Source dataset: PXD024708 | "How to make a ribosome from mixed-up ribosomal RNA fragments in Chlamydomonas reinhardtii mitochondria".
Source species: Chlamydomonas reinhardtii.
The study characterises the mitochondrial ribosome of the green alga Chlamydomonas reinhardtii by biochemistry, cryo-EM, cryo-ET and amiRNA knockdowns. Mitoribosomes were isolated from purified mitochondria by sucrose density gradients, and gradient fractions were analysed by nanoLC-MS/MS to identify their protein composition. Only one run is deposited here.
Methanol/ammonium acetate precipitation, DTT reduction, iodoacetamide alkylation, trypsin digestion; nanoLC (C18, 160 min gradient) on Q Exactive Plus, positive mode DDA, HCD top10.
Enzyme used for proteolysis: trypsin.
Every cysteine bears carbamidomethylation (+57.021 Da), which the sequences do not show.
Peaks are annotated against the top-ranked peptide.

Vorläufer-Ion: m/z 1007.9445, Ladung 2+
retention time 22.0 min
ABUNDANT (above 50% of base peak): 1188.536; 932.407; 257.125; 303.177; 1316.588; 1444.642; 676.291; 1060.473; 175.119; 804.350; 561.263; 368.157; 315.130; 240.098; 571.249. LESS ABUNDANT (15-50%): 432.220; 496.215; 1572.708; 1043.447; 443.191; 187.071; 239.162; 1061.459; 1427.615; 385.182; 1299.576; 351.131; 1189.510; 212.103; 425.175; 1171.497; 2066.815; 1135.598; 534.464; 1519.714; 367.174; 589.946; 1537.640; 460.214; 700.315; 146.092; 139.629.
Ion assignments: y1 (175.119), b2 (187.071), internal QQ (257.125), y2 (303.177), b3 (315.130), internal QQQ (385.182), b4-H2O (425.175), y3 (432.220), b4 (443.191), y4 (561.263), b5 (571.249), y5 (676.291), y6 (804.350), y7 (932.407), y8-NH3 (1043.447), y8 (1060.473), y9-NH3 (1171.497), y9 (1188.536), y10 (1316.588), y11-NH3 (1427.615), y11 (1444.642), y12 (1572.708)
What it could be:
  GEQQQQQQQQQDEEQR (0.99)
Modified residues: none
Elemental formula: C77H123N29O35
Calculated mass: 2013.8736 Da
Precursor error: +0.4 ppm
Share of listed intensity explained: 68%
Bond coverage: 14 of 15
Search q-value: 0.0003
Protein: Large ribosomal subunit protein bL21m (CHLRE_09g388550v5, A0A2K3DDN8)
Position in protein: 351-366
Order not fixed by the main ion series: G1-E2